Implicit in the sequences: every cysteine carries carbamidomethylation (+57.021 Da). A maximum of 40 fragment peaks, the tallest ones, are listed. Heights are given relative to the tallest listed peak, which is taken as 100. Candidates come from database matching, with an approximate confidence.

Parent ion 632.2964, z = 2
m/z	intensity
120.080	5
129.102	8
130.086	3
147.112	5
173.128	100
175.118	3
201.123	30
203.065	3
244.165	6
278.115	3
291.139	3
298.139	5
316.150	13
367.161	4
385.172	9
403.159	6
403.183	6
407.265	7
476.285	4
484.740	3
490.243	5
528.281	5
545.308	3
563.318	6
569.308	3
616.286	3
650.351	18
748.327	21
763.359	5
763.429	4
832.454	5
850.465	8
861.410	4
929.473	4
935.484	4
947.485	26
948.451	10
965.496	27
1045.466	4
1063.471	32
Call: SIDSISSS(ph)FIK
Estimated confidence: moderate, 80%
Could also be: SIDSISS(ph)SFIK, very weak, 20%
Precursor neutral mass: 1262.578 Da
Ion assignments (best match):
Imm-F 120.080
y1-18 129.102
y1-17 130.086
y1 147.112
a2 173.128
b2 201.123
DS internal 203.065
b3-18 298.139
b3 316.150
b4-18 385.172
b4 403.183
y3 407.265
y4-98 476.285
y5-98 563.318
y6-98 650.351
y6 748.327
y7-98 763.429
y8-98 850.465
y7 861.410
y8 948.451
y9-98 965.496
y9-18 1045.466
y9 1063.471

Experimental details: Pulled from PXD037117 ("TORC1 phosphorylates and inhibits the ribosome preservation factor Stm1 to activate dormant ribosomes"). The study's record names Saccharomyces cerevisiae and Homo sapiens. Sample details: extract: phosphopeptides (Fe(III)-IMAC enrichment). What were the spectra measured on? Orbitrap Fusion Lumos.